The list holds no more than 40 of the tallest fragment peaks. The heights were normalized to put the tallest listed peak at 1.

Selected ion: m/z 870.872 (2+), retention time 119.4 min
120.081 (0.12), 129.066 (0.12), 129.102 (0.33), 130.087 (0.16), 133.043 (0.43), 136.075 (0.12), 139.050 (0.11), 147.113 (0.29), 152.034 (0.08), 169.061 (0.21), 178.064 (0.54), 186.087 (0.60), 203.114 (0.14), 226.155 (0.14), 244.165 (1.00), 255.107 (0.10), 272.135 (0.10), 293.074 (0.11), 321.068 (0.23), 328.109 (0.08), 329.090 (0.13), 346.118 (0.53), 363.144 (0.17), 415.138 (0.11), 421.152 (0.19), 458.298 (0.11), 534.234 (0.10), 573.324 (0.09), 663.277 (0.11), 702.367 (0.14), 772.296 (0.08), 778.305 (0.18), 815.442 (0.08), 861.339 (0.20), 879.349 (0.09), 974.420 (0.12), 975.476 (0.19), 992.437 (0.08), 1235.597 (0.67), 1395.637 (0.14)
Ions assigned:
y1 +K 147.113
y2 +P 244.165
y4 +TI 458.298
y5 +D 573.324
y6 +E 702.367
y8 +C[Carbamidomethyl]I 975.476
y10 +PY 1235.597
y11 +C[Carbamidomethyl] 1395.637
b2 +GQ 186.087
b3 +C[Carbamidomethyl] 346.118
y1-H2O 129.102
y1-NH3 130.087
y2-H2O 226.155
b2-NH3 169.061
b3-H2O 328.109
b3-NH3 329.090
internal-C[Carbamidomethyl]C[Carbamidomethyl]-CO 293.074
internal-C[Carbamidomethyl]C[Carbamidomethyl] 321.068
internal-C[Carbamidomethyl]PY 421.152
internal-PYC[Carbamidomethyl]I 534.234
internal-PYC[Carbamidomethyl]IE 663.277
internal-PYC[Carbamidomethyl]IED 778.305
imm C(cam) 133.043
imm Y 136.075
Candidate: GQC[Carbamidomethyl]C[Carbamidomethyl]PYC[Carbamidomethyl]IEDTIPK (prob. 99%)
Mods: carbamidomethylation on C3, carbamidomethylation on C4 and carbamidomethylation on C7
Elemental formula: C72H113N19O25S3
Explained intensity: 74%
From protein: Cysteine-rich motor neuron 1 protein (CRIM1, Q9NZV1)
Position in protein: 802-815
Taxon: Homo sapiens
Order not fixed by the main ion series: G1-Q2, P5-Y6, C7-I8, T11-I12

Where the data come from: Sample: Homo sapiens. The protease used was trypsin. MS2 fragmentation method: HCD.